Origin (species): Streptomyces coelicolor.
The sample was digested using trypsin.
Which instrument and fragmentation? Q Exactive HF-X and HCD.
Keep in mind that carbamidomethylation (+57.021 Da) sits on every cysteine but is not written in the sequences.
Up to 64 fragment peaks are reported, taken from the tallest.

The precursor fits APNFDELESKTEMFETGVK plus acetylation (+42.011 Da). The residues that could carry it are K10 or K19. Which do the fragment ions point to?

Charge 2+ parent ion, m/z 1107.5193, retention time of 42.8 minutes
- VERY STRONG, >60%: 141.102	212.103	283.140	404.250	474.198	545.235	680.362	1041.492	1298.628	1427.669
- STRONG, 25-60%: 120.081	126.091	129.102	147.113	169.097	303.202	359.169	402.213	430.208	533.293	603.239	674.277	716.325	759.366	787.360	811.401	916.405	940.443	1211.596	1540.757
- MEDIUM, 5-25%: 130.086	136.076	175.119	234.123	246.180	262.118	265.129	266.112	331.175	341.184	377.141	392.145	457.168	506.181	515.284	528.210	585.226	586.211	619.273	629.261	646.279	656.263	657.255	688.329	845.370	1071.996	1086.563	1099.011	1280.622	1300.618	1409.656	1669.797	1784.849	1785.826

The position is K10, as in APNFDELESK[Acetyl]TEMFETGVK. K10 fits y4 at 404.250, y6 at 680.362 and y9 at 1041.492; the alternative, K19, fails to.

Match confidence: 99%
Assignments:
147.11  y1
246.18  y2
303.20  y3
404.25  y4
533.29  y5
680.36  y6
811.40  y7
940.44  y8
1041.49  y9
1211.60  y10
1298.63  y11
1427.67  y12
1540.76  y13
1669.80  y14
1072.00  y18^2
169.10  b2
283.14  b3
430.21  b4
545.24  b5
674.28  b6
787.36  b7
916.41  b8
129.10  y1-H2O
130.09  y1-NH3
515.28  y5-H2O
1280.62  y11-H2O
1409.66  y12-H2O
265.13  b3-H2O
266.11  b3-NH3
528.21  b5-NH3
656.26  b6-H2O
657.26  b6-NH3
141.10  a2
402.21  a4
646.28  a6
759.37  a7
1099.01  p-NH3^2
212.10  int. PN
234.12  int. NF-CO
262.12  int. NF
359.17  int. PNF
392.15  int. FDE
474.20  int. PNFD
603.24  int. PNFDE
716.33  int. PNFDEL
120.08  imm(F)
126.09  imm(K(ac)-NH3)